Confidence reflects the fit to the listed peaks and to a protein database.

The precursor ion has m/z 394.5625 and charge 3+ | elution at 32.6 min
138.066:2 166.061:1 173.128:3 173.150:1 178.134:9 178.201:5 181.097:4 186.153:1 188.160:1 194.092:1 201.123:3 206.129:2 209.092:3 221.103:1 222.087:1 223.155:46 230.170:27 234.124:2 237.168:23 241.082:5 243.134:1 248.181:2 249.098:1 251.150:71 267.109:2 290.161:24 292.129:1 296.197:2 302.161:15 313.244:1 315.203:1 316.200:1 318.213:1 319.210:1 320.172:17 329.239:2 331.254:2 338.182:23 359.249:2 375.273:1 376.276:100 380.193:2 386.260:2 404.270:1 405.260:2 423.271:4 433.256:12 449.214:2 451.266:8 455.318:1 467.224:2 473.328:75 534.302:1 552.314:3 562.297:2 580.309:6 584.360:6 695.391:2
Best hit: HLSLEEPK[TMT6plex] (99%)
PTMs: a TMT 6/10/11-plex tag on K8; Molecular formula: C50[13C]4H89N12[15N]O16; Theoretical neutral mass: 1180.6655 Da; Matched intensity: 79%; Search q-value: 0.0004; Protein match: Insulin-like growth factor-binding protein 2 (Igfbp2, P47877); Residues: 189-196; Species: Mus musculus; Precursor neutral mass: 1180.666 Da; Stretches of unproven order: H1-L2
Fragment matches:
LS-CO internal: 173.128
LS internal: 201.123
a2: 223.155
cleaved tag: 230.170
y2(2+): 237.168
LE internal: 243.134
b2: 251.150
b3-H2O: 320.172
b3: 338.182
y1-NH3: 359.249
y1: 376.276
a4: 423.271
b4-H2O: 433.256
b4: 451.266
y2-H2O: 455.318
y2: 473.328
a5: 552.314
b5-H2O: 562.297
b5: 580.309
y3-H2O: 584.360

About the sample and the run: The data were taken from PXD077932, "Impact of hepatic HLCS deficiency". Species: Mus musculus. Sample details: run type: fraction series; material: liver; genotype: Hlcs floxed; time: 24 h fasted; tmt mix: eGFP-injected control and iCre-injected Hlcs liver knockout; fraction: 9. The peptides come from proteins digested with trypsin. Peptides were fragmented with HCD and the spectra were recorded on Orbitrap Fusion Lumos.